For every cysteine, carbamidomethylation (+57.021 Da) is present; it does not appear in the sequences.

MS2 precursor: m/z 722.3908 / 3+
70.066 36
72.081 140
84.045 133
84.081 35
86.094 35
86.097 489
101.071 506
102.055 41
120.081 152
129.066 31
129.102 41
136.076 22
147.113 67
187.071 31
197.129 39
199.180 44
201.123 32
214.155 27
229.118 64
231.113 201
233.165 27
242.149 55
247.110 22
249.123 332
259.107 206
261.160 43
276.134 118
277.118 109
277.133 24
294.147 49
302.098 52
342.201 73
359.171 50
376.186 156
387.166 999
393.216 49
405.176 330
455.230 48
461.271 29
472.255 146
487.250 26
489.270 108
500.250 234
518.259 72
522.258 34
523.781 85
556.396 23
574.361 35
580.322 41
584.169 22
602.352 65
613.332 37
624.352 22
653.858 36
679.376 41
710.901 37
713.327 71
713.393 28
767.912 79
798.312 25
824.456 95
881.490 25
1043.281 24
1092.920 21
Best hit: EFQIIDLFLPALKDEVM[Oxidation]K (99%)
Mods: oxidation on M17 | Elemental formula: C101H161N21O29S | Calculated mass: 2164.1490 Da | Cleavages seen: 12 of 17 | Protein's organism: Cryptococcus neoformans | Neutral mass: 2164.151 Da
Fragment annotation:
70.066 36 imm. P
72.081 140 imm. V
84.045 133 imm. E-H2O
84.081 35 imm. K-NH3
86.094 35 ?
86.097 489 imm. L/I
101.071 506 imm. Q
102.055 41 a1
120.081 152 imm. F
129.066 31 ?
129.102 41 y1-H2O
136.076 22 ?
147.113 67 y1
187.071 31 ?
197.129 39 ?
199.180 44 ?
201.123 32 int. ID-CO
214.155 27 int. QI-CO
229.118 64 int. ID
231.113 201 ?
233.165 27 int. LF-CO
242.149 55 int. QI
247.110 22 int. VM[Oxidation]
249.123 332 a2
259.107 206 b2-H2O
261.160 43 int. LF
276.134 118 int. FQ
277.118 109 b2
277.133 24 ?
294.147 49 y2
302.098 52 ?
342.201 73 int. IID
359.171 50 ?
376.186 156 y3-NH3
387.166 999 b3-H2O
393.216 49 y3
405.176 330 b3
455.230 48 ?
461.271 29 ?
472.255 146 ?
487.250 26 ?
489.270 108 int. IDLF
500.250 234 b4-H2O
518.259 72 b4
522.258 34 y4
523.781 85 y9++
556.396 23 ?
574.361 35 ?
580.322 41 y10++
584.169 22 ?
602.352 65 ?
613.332 37 b5-H2O
624.352 22 ?
653.858 36 y11++
679.376 41 y17+++
710.901 37 ?
713.327 71 ?
713.393 28 ?
767.912 79 y13++
798.312 25 ?
824.456 95 y14++
881.490 25 ?
1043.281 24 ?
1092.920 21 ?

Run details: Biological source: Cryptococcus neoformans VNI. Recorded for this sample: strain: clinical isolate 2807 (VNI); material: cytoplasmic protein extract of yeast cells; medium: minimal medium. Proteins were digested with trypsin. The instrument in this experiment was Q Exactive HF.